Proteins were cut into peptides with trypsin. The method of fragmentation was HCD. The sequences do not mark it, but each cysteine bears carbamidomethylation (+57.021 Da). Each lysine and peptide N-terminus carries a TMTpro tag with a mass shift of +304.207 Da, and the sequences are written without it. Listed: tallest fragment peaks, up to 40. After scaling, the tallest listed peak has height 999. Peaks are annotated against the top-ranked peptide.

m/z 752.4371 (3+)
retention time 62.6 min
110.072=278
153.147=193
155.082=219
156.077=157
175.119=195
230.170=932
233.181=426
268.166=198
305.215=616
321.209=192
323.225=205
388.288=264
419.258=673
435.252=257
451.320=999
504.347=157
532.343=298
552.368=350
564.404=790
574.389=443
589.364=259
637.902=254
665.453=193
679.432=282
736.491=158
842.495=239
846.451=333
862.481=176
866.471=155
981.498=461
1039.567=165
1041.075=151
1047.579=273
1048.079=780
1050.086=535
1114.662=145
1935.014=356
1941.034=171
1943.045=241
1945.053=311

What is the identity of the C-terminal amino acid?
Residue: lysine (K).

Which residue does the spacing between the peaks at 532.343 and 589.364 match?
Between the peaks lies a gap of 57.021, matching glycine (G), for which the residue mass is 57.021.

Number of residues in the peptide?
Peptide length = 11 residues.

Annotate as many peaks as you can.
mz,ion
305.215,cleaved tag
419.258,b1+
451.320,y1+
504.347,a2+
532.343,b2+
564.404,y2+
589.364,b3+
637.902,y5++
679.432,y3+
842.495,y4+
846.451,b9++
862.481,y9++
866.471,b5+
981.498,b6+

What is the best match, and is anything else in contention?
NLGYNDKYDLK, probability 0.99

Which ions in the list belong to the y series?
y1, y2, y3, y4, y5 and y9.